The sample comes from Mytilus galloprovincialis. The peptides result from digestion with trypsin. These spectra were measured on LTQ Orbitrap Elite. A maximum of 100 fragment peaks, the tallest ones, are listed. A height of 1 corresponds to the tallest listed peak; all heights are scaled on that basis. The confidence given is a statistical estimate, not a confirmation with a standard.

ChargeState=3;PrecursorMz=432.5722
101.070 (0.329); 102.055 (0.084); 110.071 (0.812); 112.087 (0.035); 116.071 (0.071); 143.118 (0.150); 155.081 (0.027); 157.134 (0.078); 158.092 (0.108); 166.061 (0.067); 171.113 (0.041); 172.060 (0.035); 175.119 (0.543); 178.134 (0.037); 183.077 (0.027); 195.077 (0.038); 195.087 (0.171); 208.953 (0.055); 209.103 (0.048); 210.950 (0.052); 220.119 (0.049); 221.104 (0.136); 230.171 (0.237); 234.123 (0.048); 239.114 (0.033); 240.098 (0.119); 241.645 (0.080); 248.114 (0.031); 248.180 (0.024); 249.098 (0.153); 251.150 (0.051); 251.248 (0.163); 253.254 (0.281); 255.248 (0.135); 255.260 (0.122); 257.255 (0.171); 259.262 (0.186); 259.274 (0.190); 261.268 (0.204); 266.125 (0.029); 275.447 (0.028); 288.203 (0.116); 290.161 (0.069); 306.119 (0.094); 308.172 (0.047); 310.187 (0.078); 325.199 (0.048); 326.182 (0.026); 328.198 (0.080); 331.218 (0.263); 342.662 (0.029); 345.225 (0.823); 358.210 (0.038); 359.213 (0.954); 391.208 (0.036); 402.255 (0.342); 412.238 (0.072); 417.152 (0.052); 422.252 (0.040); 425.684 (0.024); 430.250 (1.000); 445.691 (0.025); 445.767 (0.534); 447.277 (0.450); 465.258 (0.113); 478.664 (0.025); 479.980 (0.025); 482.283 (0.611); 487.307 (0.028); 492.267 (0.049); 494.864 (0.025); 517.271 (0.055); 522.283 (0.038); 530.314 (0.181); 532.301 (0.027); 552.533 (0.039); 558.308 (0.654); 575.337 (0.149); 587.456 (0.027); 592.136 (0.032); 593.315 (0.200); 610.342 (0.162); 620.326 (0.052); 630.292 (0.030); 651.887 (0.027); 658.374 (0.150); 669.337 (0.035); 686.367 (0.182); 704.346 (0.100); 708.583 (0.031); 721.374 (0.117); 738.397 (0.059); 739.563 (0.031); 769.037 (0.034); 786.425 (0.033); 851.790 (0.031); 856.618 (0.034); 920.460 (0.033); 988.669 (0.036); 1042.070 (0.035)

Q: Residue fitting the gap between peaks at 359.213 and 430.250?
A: Measured gap 71.037 versus residue mass 71.037: a match to alanine (A).

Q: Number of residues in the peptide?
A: Its length is 9 residues.

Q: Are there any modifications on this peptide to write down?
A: Yes, the following: a TMT 6/10/11-plex tag on the N-terminus.

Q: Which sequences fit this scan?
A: {"(tmt)-EAQQQHGLR": "high"}

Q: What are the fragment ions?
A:
- 430.250: b2
- 359.213: b1
- 345.225: y3
- 110.071: imm. H
- 558.308: b3
- 482.283: y4
- 175.119: y1
- 402.255: a2
- 101.070: imm. Q
- 331.218: a1
- 230.171: intact tag
- 593.315: y5-NH3
- 686.367: b4
- 530.314: a3
- 195.087: HG internal
- 610.342: y5
- 143.118: GL-CO internal
- 658.374: a4
- 721.374: y6-NH3
- 288.203: y2
- 465.258: y4-NH3
- 158.092: y1-NH3
- 102.055: imm. E
- 241.645: y4^2+
- 328.198: y3-NH3
- 412.238: b2-H2O
- 738.397: y6
- 308.172: HGL internal
- 171.113: GL internal
- 112.087: imm. R-NH3
- 669.337: b4-NH3
- 266.125: QH internal